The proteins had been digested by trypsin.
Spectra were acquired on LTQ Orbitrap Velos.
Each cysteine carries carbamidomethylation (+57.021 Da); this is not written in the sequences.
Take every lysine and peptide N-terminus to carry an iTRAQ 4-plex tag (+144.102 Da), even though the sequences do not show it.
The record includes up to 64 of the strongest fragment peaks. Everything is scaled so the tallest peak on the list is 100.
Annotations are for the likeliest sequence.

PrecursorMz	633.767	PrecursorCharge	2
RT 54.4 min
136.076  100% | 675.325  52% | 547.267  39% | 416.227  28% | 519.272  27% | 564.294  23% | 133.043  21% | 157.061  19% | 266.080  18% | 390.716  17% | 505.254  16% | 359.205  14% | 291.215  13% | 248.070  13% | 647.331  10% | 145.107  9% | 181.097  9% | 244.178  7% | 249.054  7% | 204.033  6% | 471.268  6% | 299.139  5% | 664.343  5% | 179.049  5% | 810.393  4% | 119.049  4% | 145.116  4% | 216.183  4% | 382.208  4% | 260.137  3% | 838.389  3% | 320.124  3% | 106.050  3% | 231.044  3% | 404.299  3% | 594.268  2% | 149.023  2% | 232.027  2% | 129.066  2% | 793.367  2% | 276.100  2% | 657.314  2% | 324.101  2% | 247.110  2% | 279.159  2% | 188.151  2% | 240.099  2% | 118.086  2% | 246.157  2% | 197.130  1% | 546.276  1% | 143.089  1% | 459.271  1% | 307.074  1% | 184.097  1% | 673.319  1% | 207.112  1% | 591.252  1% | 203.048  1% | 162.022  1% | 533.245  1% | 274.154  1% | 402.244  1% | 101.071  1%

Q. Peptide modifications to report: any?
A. No.

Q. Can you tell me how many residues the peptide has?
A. The peptide is 9 residues long.

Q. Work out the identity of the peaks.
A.
106.050  y1+ +S
266.080  y2+ +C
244.178  b1+ +V
359.205  b2+ +D
416.227  b3+ +G
547.267  b4+ +M
675.325  b5+ +Q
838.389  b6+ +Y
248.070  y2-H2O+
657.314  b5-H2O+
216.183  a1+
519.272  a4+
647.331  a5+
810.393  a6+
324.101  internal-YC
101.071  immonium Q
133.043  immonium C(cam)
136.076  immonium Y

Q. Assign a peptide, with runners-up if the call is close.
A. VDGMQYYCS
Estimated probability: 0.99

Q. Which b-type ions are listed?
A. b1, b2, b3, b4, b5 and b6.